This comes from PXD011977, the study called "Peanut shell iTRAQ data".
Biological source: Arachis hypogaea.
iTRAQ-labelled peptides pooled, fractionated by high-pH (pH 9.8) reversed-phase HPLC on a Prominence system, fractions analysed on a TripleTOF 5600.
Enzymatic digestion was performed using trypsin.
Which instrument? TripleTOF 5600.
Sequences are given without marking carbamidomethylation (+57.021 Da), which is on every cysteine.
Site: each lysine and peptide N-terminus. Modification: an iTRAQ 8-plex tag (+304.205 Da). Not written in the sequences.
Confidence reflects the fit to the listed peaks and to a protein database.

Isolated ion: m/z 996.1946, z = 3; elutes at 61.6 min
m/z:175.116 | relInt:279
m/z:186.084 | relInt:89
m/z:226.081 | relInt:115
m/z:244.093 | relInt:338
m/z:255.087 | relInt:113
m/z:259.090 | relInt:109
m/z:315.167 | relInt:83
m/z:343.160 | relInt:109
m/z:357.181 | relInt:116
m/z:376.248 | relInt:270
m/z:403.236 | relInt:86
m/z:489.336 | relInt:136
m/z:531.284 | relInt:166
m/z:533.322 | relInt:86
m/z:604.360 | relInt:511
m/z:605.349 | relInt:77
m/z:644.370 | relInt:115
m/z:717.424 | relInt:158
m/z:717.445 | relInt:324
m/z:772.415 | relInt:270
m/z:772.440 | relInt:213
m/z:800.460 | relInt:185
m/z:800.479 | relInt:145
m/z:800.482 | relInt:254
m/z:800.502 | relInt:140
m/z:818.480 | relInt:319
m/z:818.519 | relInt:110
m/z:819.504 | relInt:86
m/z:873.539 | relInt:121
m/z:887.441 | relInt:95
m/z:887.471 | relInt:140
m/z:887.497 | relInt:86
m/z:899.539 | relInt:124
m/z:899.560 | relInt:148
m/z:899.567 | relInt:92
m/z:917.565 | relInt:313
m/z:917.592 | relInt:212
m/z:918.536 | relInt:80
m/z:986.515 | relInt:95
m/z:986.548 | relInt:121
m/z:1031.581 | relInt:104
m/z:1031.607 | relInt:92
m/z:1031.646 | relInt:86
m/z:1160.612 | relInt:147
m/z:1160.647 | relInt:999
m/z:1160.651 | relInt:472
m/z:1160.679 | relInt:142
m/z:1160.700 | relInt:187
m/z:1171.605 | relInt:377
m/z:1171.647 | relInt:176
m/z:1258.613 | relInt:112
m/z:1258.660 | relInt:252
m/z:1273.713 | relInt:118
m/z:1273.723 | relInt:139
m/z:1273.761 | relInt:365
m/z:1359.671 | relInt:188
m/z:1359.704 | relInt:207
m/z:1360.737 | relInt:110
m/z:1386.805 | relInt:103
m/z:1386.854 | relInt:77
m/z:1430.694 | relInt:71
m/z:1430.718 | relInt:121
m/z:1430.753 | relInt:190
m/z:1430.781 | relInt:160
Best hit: AIDITVNELLAVATSGQVDQIQLDR
Confidence: secure, 99%
PTMs: only the fixed ones
Molecular formula: C122[13C]7H220N35[15N]O44
Mass error: -22.4 ppm
Backbone bonds with an ion: 21 of 24
Protein: Complex III subunit II (Ahy_B03g066122, A0A445A372)
Species: Arachis hypogaea
Interpreted peaks: 175.116: y1; 226.081: internal NE-H2O; 244.093: internal NE; 315.167: internal TVN; 343.160: internal VNE; 376.248: b1; 403.236: y3; 489.336: b2; 531.284: y4; 604.360: b3; 644.370: y5; 717.445: b4; 772.440: y6; 800.482: b5-H2O; 818.480: b5; 887.471: y7; 899.560: b6-H2O; 917.565: b6; 986.515: y8; 1031.607: b7; 1160.647: b8; 1171.605: y10; 1258.660: y11; 1273.723: b9; 1359.671: y12; 1386.805: b10; 1430.718: y13